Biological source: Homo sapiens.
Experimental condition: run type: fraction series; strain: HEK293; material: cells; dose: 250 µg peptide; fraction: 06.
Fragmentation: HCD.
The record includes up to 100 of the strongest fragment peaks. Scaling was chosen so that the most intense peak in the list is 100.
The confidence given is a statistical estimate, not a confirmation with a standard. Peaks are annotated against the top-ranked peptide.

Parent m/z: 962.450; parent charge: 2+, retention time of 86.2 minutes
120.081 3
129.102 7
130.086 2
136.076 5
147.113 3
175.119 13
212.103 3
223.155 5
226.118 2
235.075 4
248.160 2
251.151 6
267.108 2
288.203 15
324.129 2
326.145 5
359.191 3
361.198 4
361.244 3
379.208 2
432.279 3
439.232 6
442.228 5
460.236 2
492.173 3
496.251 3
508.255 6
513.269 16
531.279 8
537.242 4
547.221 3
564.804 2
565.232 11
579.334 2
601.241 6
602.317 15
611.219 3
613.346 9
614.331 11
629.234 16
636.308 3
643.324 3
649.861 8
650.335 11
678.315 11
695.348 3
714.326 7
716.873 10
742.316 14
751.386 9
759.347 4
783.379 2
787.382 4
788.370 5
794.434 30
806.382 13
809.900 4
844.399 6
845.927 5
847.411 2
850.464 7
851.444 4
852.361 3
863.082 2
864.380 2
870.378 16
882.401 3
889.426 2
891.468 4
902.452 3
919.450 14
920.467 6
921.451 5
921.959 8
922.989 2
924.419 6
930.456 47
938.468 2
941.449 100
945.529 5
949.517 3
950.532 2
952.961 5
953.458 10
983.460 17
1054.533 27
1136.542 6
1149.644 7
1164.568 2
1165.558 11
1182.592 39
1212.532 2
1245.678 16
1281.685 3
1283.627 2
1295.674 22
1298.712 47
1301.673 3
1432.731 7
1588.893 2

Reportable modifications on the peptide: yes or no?
The answer is yes: oxidation on M2.

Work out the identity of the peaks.
175.119 y1, 439.232 y3, 496.251 y4, 643.324 y5, 787.382 y7, 844.399 y8, 941.449 y9, 1054.533 y10, 1182.592 y11, 1295.674 y12, 1432.731 y13, 716.873 y13++, 809.900 y15++, 235.075 b2, 492.173 b5, 629.234 b6, 742.316 b7, 870.378 b8, 983.460 b9, 924.419 y9-NH3, 1164.568 y11-H2O, 1165.558 y11-NH3, 611.219 b6-H2O, 806.382 b8-CH4SO, 852.361 b8-H2O, 601.241 a6, 714.326 a7, 930.456 parent-CH4SO++, 953.458 parent-H2O++, 212.103 internal PGG, 223.155 internal HI-CO, 251.151 internal HI, 267.108 internal EH, 324.129 internal GEH, 379.208 internal HIQ, 508.255 internal EHIQ, 120.081 Imm-F, 136.076 Imm-Y

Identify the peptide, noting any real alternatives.
SM(ox)AGEHIQLPGGSFGYTR, 99%

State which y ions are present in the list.
y1, y3, y4, y5, y7, y8, y9, y10, y11, y12, y13 and y15.